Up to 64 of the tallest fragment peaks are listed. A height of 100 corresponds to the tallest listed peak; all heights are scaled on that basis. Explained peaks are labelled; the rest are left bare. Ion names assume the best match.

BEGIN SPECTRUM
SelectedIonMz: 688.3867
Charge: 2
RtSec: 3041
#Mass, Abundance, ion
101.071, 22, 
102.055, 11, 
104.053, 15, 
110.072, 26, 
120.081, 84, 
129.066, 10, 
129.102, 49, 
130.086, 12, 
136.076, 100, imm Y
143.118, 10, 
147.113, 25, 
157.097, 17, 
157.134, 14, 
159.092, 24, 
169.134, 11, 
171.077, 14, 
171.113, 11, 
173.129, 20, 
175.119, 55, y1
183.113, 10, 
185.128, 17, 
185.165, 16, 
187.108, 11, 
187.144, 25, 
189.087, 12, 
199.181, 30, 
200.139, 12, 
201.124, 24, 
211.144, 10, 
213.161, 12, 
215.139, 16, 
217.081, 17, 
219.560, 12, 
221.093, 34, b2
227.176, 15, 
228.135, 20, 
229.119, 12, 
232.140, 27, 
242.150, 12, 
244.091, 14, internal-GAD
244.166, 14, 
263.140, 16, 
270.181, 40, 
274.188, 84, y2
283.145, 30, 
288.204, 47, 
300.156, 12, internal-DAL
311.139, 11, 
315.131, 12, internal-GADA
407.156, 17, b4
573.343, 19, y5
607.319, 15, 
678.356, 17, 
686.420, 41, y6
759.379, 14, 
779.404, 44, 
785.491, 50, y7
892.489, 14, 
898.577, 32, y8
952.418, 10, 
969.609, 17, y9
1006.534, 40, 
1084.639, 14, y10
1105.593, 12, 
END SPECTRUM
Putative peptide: YGADALVLALDVR, 0.99
Mods: none
Monoisotopic mass: 1374.7507 Da
Bonds covered: 9 of 12
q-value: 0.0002
Neutral mass: 1374.759 Da
Order not shown by the fragments: Y1-G2, A9-D11

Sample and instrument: Enzymatic digestion was performed using trypsin. The mass spectrometer used for acquisition was Q Exactive.